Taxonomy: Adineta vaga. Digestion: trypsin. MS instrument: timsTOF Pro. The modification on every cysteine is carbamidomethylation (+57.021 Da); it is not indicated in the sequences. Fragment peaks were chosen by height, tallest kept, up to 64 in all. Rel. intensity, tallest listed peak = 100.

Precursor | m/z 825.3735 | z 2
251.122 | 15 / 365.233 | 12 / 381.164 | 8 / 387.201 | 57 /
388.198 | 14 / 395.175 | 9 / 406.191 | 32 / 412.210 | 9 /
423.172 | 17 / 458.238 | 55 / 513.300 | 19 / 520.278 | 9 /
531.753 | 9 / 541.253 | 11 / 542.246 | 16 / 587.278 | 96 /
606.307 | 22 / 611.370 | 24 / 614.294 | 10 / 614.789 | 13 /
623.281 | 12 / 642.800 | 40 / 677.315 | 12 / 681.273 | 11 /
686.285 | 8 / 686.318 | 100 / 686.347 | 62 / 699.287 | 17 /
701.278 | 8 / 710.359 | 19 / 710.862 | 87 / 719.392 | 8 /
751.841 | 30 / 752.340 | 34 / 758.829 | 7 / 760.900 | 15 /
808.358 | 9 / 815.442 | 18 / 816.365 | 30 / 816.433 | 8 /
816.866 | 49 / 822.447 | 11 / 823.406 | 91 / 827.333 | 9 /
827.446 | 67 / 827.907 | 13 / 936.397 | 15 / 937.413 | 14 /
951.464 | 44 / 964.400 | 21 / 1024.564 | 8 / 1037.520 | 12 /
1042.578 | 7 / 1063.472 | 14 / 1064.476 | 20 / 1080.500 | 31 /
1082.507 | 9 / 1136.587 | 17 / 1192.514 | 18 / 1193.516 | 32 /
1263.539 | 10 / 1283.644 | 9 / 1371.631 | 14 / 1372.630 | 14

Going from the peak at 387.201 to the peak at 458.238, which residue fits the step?
The residue matching the gap of 71.037 is alanine (A), residue mass 71.037.

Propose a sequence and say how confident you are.
FMSGFEQHVEAPDR (near certain)

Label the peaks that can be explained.
m/z 387.201: y(3)
m/z 458.238: y(4)
m/z 587.278: y(5)
m/z 686.347: y(6)
m/z 823.406: y(7)
m/z 412.210: y(7)++
m/z 951.464: y(8)
m/z 1080.500: y(9)
m/z 614.294: y(10)++
m/z 642.800: y(11)++
m/z 1371.631: y(12)
m/z 686.318: y(12)++
m/z 751.841: y(13)++
m/z 423.172: b(4)
m/z 699.287: b(6)
m/z 827.333: b(7)
m/z 964.400: b(8)
m/z 1063.472: b(9)
m/z 1192.514: b(10)
m/z 1263.539: b(11)
m/z 531.753: y(9)-H2O++
m/z 677.315: y(12)-H2O++
m/z 681.273: b(6)-H2O
m/z 623.281: b(11)-H2O++
m/z 251.122: a(2)
m/z 395.175: a(4)
m/z 816.365: precursor-H2O++
m/z 816.866: precursor-NH3++
m/z 752.340: y(13)++ iso1
m/z 1372.630: y(12) iso1

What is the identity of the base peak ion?
Ion y(12)++ is the peak at m/z 686.318: the last 12 residues (SGFEQHVEAPDR), charge 2+.

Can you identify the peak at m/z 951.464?
m/z 951.464 is due to y(8), that is, the last 8 residues (QHVEAPDR), charge 1+.

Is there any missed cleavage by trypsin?
No missed sites.

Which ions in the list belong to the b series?
b4, b6, b7, b8, b9, b10 and b11.